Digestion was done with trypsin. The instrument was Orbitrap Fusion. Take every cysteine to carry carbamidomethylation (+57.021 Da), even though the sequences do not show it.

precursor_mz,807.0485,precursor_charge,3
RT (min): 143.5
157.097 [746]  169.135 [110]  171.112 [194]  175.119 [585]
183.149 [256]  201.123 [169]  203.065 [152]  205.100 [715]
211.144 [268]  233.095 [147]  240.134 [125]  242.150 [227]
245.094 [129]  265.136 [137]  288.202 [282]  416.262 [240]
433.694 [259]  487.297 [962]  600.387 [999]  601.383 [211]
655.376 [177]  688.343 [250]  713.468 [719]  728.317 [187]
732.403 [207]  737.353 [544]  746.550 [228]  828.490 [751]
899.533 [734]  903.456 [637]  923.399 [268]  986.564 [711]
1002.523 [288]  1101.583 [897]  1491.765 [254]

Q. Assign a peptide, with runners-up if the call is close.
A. TMPM[+15.9949]HIADNAGYDSADLIAQLR
Certainty: probable, 95%
Runners-up: nothing close

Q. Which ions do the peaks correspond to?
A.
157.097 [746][?]  169.135 [110][?]  171.112 [194][?]  175.119 [585][y1]
183.149 [256][?]  201.123 [169][?]  203.065 [152][int. DS]  205.100 [715][a2]
211.144 [268][?]  233.095 [147][b2]  240.134 [125][?]  242.150 [227][int. QL]
245.094 [129][int. PM[+15.9949]]  265.136 [137][?]  288.202 [282][y2]  416.262 [240][y3]
433.694 [259][?]  487.297 [962][y4]  600.387 [999][y5]  601.383 [211][?]
655.376 [177][?]  688.343 [250][y13-17^2+]  713.468 [719][y6]  728.317 [187][?]
732.403 [207][?]  737.353 [544][?]  746.550 [228][?]  828.490 [751][y7]
899.533 [734][y8]  903.456 [637][y17^2+]  923.399 [268][?]  986.564 [711][y9]
1002.523 [288][?]  1101.583 [897][y10]  1491.765 [254][?]

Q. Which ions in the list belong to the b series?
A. b2.

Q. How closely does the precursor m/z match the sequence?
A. Calc. m/z 807.0509, error -2.9 ppm.